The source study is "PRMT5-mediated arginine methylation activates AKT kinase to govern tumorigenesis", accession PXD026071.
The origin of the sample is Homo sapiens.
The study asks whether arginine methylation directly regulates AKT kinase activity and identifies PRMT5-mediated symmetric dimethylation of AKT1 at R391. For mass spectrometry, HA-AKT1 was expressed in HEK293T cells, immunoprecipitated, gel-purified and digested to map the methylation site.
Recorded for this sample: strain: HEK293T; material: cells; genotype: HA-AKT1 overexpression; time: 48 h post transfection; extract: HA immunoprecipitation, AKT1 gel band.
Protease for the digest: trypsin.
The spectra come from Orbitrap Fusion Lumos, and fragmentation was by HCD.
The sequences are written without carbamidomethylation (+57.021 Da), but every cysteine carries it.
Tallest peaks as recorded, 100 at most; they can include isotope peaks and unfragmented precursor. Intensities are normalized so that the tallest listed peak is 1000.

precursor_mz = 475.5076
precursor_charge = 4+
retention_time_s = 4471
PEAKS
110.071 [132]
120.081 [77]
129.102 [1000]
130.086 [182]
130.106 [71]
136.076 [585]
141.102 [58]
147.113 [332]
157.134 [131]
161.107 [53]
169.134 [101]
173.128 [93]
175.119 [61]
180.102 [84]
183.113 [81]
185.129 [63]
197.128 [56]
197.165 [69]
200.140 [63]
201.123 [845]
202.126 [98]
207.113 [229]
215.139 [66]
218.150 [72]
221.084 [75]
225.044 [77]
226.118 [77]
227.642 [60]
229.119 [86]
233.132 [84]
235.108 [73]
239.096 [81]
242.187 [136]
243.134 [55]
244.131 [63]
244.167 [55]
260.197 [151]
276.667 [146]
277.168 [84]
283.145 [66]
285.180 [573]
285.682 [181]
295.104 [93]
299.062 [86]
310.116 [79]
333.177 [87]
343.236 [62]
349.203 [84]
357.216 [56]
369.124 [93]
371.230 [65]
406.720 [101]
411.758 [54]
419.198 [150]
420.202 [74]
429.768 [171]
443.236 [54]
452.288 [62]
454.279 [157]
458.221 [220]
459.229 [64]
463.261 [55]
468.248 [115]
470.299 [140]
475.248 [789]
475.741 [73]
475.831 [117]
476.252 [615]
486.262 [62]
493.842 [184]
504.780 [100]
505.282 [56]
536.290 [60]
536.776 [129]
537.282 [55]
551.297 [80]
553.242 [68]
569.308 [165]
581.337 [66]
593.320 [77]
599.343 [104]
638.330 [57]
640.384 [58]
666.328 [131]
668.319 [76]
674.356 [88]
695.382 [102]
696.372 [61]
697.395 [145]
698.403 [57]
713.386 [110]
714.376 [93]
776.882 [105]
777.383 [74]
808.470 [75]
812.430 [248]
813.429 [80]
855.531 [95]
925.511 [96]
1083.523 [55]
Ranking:
  DIKLENLM[Oxidation]LDKDGHIK picked at isotope +1 0.85
Mods: oxidation on M8; Formula: C82H140N22O27S; Theoretical neutral mass: 1896.9979 Da; Explained intensity: 42%; Order not fixed by the main ion series: D1-I2, G13-H14
Fragment matches: H immonium (110.071) | y1-H2O (129.102) | y1-NH3 (130.086) | y1-H2O isotope (130.106) | y1 (147.113) | a2 (201.123) | a2 isotope (202.126) | y4^2 (227.642) | b2 (229.119) | y2-H2O (242.187) | y2 (260.197) | DGH internal (310.116) | y6^2 (349.203) | b3 (357.216) | KLE internal (371.230) | y7^2 (406.720) | b4-H2O (452.288) | y4 (454.279) | y8^2 (463.261) | b4 (470.299) | y9-CH4SO^2 (504.780) | y9-CH4SO^2 isotope (505.282) | y9^2 (536.776) | y9^2 isotope (537.282) | y5-H2O (551.297) | y5 (569.308) | b5-H2O (581.337) | y10^2 (593.320) | b5 (599.343) | b6-H2O (695.382) | y6 (697.395) | y6 isotope (698.403) | b6 (713.386) | b7-H2O (808.470) | y7 (812.430) | y7 isotope (813.429) | y8 (925.511)